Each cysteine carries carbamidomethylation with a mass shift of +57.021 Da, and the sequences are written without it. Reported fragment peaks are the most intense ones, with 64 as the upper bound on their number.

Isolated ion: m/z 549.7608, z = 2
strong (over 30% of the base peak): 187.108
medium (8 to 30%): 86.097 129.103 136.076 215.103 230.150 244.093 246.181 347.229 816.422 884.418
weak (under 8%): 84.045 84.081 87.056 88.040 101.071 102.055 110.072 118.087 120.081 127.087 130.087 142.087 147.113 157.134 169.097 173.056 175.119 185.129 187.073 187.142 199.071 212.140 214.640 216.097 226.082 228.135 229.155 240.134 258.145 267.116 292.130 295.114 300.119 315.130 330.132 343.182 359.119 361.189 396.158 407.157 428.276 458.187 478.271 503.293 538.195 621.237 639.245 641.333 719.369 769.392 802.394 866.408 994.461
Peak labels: y1+ +V 118.087, y2+ +K 246.181, y3+ +T 347.229, y4+ +M 478.271, y5+ +Y 641.333, y7+ +GA 769.392, y8+ +D 884.418, b2+ +DV 215.103, b3+ +D 330.132, b5+ +GA 458.187, y2-NH3+ 229.155, y8-H2O+ 866.408, a1+ 88.040, a2+ 187.108, internal DG 173.056, internal TK-H2O 212.140, internal TK 230.150, internal DGA 244.093, internal GAY 292.130, internal MTK-H2O 343.182, internal MTK 361.189, internal YMT 396.158, internal DGAY 407.157, K-NH3 immonium 84.081, Y immonium 136.076
Possible sequences:
1) DVDGAYMTKV [firm]
Elemental formula: C47H75N11O17S; Calculated monoisotopic mass: 1097.5063 Da; Matched intensity: 62%; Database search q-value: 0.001; Protein match: Keratin, type II cytoskeletal 1 (KRT1, P04264); Residues: 290-299; Protein's organism: Homo sapiens; Neutral mass: 1097.507 Da; Cleavage: one end was not made by the enzyme

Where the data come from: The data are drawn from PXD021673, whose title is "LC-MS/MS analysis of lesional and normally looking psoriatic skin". Organism of origin: Homo sapiens. Experimental condition: material: healthy skin; clinical group: healthy volunteer. The digesting enzyme was trypsin. Instrument = Q Exactive; fragmentation = HCD.